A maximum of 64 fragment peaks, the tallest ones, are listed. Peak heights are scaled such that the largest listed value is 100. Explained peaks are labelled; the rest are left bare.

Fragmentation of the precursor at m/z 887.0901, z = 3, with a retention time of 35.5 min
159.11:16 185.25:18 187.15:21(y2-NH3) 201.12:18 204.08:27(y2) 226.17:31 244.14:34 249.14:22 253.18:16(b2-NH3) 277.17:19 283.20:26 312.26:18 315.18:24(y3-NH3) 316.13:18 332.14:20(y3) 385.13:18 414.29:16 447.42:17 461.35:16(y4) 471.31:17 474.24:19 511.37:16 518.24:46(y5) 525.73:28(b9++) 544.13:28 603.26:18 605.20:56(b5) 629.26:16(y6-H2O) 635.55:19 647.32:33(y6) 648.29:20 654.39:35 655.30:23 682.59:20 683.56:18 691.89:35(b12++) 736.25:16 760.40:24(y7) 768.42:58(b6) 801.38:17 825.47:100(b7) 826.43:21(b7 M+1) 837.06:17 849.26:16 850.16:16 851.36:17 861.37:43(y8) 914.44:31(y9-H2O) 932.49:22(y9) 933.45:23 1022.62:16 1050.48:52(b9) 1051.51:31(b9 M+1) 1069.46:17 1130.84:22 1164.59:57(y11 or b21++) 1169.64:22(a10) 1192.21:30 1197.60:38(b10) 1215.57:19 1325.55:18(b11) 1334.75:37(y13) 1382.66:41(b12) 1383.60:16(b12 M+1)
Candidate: LRGYDYGPQFQGICEATLEGEQGK [very high]
Modified residues: none; Calculated monoisotopic mass: 2658.2384 Da; Error: +3.8 ppm; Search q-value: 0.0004; Protein match: Fatty acid synthase (Fasn, P19096); Protein's organism: Mus musculus; Residues the ladder does not order: L1-D5, P8-Q9, I13-E15, G23-K24

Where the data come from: This sample is of Mus musculus origin. Conditions of this sample: material: pancreatic cancer cells; genotype: wild type (parental); extract: cell surface biotinylation enrichment. Protease: trypsin. Instrument = Orbitrap Fusion Lumos; fragmentation = HCD. Fragment m/z values are accurate only to about 0.5.